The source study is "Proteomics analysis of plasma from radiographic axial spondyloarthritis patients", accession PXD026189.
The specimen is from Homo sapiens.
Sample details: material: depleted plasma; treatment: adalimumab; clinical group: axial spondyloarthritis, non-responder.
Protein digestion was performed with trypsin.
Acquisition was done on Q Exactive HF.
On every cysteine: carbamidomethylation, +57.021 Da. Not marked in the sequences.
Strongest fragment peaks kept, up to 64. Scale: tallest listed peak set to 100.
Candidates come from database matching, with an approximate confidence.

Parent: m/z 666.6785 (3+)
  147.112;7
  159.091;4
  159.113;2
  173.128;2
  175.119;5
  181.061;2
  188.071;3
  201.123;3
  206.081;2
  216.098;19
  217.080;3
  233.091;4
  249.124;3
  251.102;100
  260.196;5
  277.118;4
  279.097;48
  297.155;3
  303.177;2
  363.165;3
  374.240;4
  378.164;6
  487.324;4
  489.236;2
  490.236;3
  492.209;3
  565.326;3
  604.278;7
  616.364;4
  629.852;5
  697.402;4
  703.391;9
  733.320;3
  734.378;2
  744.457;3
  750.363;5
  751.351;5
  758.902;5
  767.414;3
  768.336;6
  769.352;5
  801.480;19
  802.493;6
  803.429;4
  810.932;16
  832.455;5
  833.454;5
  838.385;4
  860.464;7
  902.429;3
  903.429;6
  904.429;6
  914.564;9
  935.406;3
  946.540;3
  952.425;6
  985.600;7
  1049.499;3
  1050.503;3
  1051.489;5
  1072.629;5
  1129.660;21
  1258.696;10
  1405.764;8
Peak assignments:
251.102 → a2+
279.097 → b2+
1129.660 → y11+
801.480 → y7+
216.098 → internal SQ
810.932 → y15++
1258.696 → y12+
914.564 → y8+
703.391 → y13++
1405.764 → y13+
147.112 → y1+
860.464 → y16++
985.600 → y9+
378.164 → b3+
1072.629 → y10+
758.902 → y14-NH3++
629.852 → y12++
260.196 → y2+
616.364 → y5+
374.240 → y3+
277.118 → internal FE
487.324 → y4+
767.414 → y14++
744.457 → y6+
363.165 → internal SQF
492.209 → internal SQFE
249.124 → internal FE-CO
565.326 → y11++
First choice: DYVSQFEGSALGKQ[+0.9840]LNLK
Certainty: secure
Alternative assignments: none
Mods: deamidation on Q14 | Share of listed intensity explained: 71% | Cleavages seen: 16 of 17 | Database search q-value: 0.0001 | Protein's organism: Homo sapiens | Order not fixed by the main ion series: D1-Y2